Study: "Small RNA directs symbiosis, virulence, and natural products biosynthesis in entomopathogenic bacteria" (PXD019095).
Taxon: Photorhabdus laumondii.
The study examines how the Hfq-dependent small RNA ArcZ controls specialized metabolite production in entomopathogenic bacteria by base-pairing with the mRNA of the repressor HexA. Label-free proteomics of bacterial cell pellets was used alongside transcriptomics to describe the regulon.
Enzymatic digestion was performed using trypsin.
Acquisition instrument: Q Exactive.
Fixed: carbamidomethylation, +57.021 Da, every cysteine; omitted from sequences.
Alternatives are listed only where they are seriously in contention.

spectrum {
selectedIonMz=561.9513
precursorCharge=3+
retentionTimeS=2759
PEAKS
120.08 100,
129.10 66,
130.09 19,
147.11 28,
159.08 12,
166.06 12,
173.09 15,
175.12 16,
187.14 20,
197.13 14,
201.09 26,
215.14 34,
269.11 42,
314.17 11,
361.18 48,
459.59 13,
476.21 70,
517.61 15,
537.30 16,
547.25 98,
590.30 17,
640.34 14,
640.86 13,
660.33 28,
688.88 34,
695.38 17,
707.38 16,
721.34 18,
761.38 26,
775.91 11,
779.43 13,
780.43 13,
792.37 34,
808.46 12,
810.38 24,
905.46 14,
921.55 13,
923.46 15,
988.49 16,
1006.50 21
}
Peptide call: EILDHMAITLADGER
Estimated probability: 99%
Modifications: none; Chemical formula: C71H118N20O25S; Calculated monoisotopic mass: 1682.8298 Da; Mass error: +1.4 ppm; Cleavages seen: 7 of 14; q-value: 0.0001; Protein: Integration host factor subunit beta (ihfB, Q7N6D2); Location: 28-42; Species: Photorhabdus laumondii; Measured neutral mass: 1682.832 Da; Order not shown by the fragments: E1-A7, G13-E14
Fragment matches: 175.12 -> y1 | 361.18 -> y3 | 476.21 -> y4 | 547.25 -> y5 | 660.33 -> y6 | 761.38 -> y7 | 810.38 -> b7 | 923.46 -> b8 | 590.30 -> b5-18 | 792.37 -> b7-18 | 905.46 -> b8-18 | 1006.50 -> b9-18 | 215.14 -> a2 | 269.11 -> int(HM)